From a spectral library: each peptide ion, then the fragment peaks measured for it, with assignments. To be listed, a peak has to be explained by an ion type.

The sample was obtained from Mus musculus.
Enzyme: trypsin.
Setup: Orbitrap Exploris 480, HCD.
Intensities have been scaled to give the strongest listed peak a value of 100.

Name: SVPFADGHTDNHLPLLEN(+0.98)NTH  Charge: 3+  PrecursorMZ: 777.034
110.071  29 H immonium
120.080  8 F immonium
156.077  19 y1
159.113  63 a2
187.107  13 b2
371.169  9 y3
469.732  25 y8(2+)
486.192  17 y4
615.237  8 y5
715.000  40 y19(3+)
728.316  13 y6
856.896  6 y15(2+)
914.411  7 y16(2+)
920.445  12 y8-H2O
921.431  9 y8-NH3
938.458  100 y8
941.437  6 y17-NH3(2+)
949.928  16 y17(2+)
1023.454  10 y18(2+)
1051.540  7 y9
1063.487  6 y19-NH3(2+)
1071.981  17 y19(2+)
1072.491  30 y19(2+) isotope
Assignment confidence: 0.90
Other candidates: SVPFADGHTDNHLPLLENN(+0.98)TH (confidence 0.05)

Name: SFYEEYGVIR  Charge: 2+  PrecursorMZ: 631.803
120.081  34 F immonium
136.076  57 Y immonium
175.119  15 y1
185.165  17 internal VI-CO
207.113  100 a2
213.160  15 internal VI
235.108  30 b2
265.119  14 internal YE-CO
288.203  6 y2
293.113  17 internal YE
398.173  7 b3
422.158  5 internal YEE
444.294  17 y4
607.357  34 y5
718.385  4 y6-H2O
736.401  54 y6
865.441  63 y7
1028.504  81 y8
Assignment confidence: 0.90

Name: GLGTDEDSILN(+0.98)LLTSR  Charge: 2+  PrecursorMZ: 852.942
131.081  6 internal GT-CO
143.118  26 a2
159.075  7 internal GT
171.113  21 b2
175.119  16 y1
201.122  5 internal SI
228.133  10 b3
262.151  13 y2
329.178  9 b4
363.199  27 y3
426.193  8 b5-H2O
444.204  7 b5
476.282  31 y4
555.239  12 b6-H2O
589.367  40 y5
670.262  7 b7-H2O
688.273  8 b7
704.395  96 y6
757.291  8 b8-H2O
758.875  6 y14-H2O(2+)
775.299  7 b8
817.479  100 y7
843.935  12 prec-H2O(2+)
844.423  15 prec-NH3(2+)
870.384  11 b9-H2O
888.387  5 b9
930.576  21 y8
983.460  9 b10-H2O
1001.464  6 b10
1017.593  37 y9
1132.621  42 y10
1261.659  22 y11
1376.689  29 y12
1534.762  14 y14
Assignment confidence: 0.99

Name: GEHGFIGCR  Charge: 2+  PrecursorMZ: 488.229
110.071  95 H immonium
120.081  31 F immonium
158.092  7 y1-NH3
159.077  14 a2
175.119  25 y1
187.071  7 b2
195.089  8 internal HG
306.121  15 b3-H2O
324.131  17 b3
335.149  12 y3
381.154  7 b4
395.195  88 y7(2+)
448.235  15 y4
595.301  20 y5
652.324  100 y6
789.381  17 y7
Assignment confidence: 0.99

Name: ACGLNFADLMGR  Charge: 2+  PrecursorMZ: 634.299
120.081  13 F immonium
143.118  18 internal GL-CO
147.058  8 a2
171.112  7 internal GL
175.053  8 b2
175.119  10 y1
201.123  6 internal DL-CO
228.135  4 internal LN
229.118  5 internal DL
232.075  28 b3
232.140  12 y2
234.125  6 internal NF-CO
262.120  3 internal NF
274.122  4 internal CGL
285.156  7 internal GLN
317.165  28 a4
345.160  7 b4
363.181  12 y3
388.164  3 internal CGLN
442.174  14 b5-NH3
476.266  25 y4
589.246  3 b6-NH3
591.291  35 y5
606.265  5 b6
662.330  77 y6
809.398  72 y7
906.416  12 y8-NH3
923.441  100 y8
1036.526  5 y9
1093.549  13 y10
Assignment confidence: 0.99